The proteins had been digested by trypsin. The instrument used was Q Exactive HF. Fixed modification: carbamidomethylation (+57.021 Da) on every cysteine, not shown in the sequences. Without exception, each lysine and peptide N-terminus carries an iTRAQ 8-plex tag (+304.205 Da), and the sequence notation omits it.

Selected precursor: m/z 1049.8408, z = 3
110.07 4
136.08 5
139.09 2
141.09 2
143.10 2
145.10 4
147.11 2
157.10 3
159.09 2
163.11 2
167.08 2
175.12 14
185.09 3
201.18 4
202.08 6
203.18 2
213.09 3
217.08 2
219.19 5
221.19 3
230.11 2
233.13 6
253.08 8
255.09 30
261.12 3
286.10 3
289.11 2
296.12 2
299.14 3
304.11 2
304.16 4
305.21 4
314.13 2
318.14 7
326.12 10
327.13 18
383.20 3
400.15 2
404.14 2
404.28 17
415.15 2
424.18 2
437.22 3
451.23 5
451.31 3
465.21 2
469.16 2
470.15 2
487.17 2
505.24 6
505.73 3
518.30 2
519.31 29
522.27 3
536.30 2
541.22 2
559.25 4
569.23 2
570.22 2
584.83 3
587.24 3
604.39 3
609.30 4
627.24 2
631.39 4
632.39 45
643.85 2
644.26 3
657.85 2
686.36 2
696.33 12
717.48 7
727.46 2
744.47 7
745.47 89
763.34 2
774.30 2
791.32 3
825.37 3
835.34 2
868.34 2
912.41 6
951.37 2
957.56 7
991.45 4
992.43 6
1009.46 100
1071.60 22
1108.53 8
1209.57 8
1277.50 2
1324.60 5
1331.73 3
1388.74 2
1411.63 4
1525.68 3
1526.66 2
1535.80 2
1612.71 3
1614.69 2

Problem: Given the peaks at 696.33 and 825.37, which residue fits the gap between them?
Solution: The separation is 129.04, consistent with glutamate (E) at residue mass 129.04.

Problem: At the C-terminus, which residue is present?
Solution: R, that is, arginine.

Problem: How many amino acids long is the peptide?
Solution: 26 residues.

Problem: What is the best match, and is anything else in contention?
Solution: VDLIPDNPYGFSNSDTVPSESSAFER
Probability: 99%

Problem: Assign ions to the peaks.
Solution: y1 = 175.12 | y2 = 304.16 | y3 = 451.23 | y4 = 522.27 | y5 = 609.30 | y6 = 696.33 | y7 = 825.37 | y8 = 912.41 | y9 = 1009.46 | y9 2+ = 505.24 | y10 = 1108.53 | y11 = 1209.57 | y12 = 1324.60 | y13 = 1411.63 | y14 = 1525.68 | y14 2+ = 763.34 | y15 = 1612.71 | b1 = 404.28 | b2 = 519.31 | b3 = 632.39 | b4 = 745.47 | b6 = 957.56 | b7 = 1071.60 | b10 = 1388.74 | b11 = 1535.80 | y9-H2O = 991.45 | y9-NH3 = 992.43 | b4-H2O = 727.46 | a3 = 604.39 | a4 = 717.48 | internal PS-CO = 157.10 | internal PS-H2O = 167.08 | internal PS = 185.09 | internal SN = 202.08 | internal PD = 213.09 | internal DT = 217.08 | internal PY-CO = 233.13 | internal PY = 261.12 | internal SDT-H2O = 286.10 | internal SNS = 289.11 | internal PSE-H2O = 296.12 | internal SDT = 304.11 | internal PSE = 314.13 | internal PYG = 318.14 | internal PDN = 327.13 | internal SNSD = 404.14 | internal PDNP = 424.18 | internal PYGF = 465.21 | internal PDNPY = 587.24 | Imm-Y = 136.08

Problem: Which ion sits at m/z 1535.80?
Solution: Peak m/z 1535.80 -> b11: the first 11 residues (VDLIPDNPYGF), charge 1+.